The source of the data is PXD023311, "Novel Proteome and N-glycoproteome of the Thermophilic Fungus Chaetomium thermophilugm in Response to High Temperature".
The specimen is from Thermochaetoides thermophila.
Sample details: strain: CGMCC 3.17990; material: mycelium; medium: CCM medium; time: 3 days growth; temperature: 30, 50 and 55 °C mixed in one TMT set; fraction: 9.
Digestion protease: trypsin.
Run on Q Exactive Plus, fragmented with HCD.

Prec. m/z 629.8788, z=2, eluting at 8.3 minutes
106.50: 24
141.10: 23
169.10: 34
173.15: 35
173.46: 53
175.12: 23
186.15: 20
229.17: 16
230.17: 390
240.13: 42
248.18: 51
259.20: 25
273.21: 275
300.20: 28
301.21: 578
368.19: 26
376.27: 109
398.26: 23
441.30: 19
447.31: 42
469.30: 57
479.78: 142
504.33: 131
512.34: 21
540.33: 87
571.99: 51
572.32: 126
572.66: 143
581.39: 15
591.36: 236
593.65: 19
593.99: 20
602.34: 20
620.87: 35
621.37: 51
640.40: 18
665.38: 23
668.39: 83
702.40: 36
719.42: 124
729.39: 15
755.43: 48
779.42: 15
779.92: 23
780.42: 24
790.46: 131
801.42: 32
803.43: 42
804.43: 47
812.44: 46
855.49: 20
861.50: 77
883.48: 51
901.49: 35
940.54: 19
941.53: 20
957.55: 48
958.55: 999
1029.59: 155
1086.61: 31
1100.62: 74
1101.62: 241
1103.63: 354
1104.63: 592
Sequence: (tmt)-APAAQSGAK(tmt)
Est. probability: 99%
Alternatives: nothing close
PTMs: a TMT 6/10/11-plex tag on the N-terminus and a TMT 6/10/11-plex tag on K9
Formula: C49[13C]8H97N13[15N]2O16
Precursor error: -1.3 ppm
Explained intensity: 62%
Backbone bonds with an ion: 8 of 8
Species: Chaetomium thermophilum
Order not shown by the fragments: none
Fragment annotation: 141.10 is internal-PA-CO; 169.10 is internal-PA; 230.17 is intact tag; 240.13 is internal-PAA; 273.21 is a1+; 301.21 is b1+; 368.19 is internal-PAAQ; 376.27 is y1+; 398.26 is b2+; 441.30 is a3+; 447.31 is y2+; 469.30 is b3+; 479.78 is y8++; 504.33 is y3+; 512.34 is a4+; 540.33 is b4+; 591.36 is y4+; 620.87 is p-H2O++; 621.37 is p-NH3++; 640.40 is a5+; 668.39 is b5+; 702.40 is y5-NH3+; 719.42 is y5+; 755.43 is b6+; 790.46 is y6+; 812.44 is b7+; 855.49 is a8+; 861.50 is y7+; 883.48 is b8+; 940.54 is y8-H2O+; 941.53 is y8-NH3+; 958.55 is y8+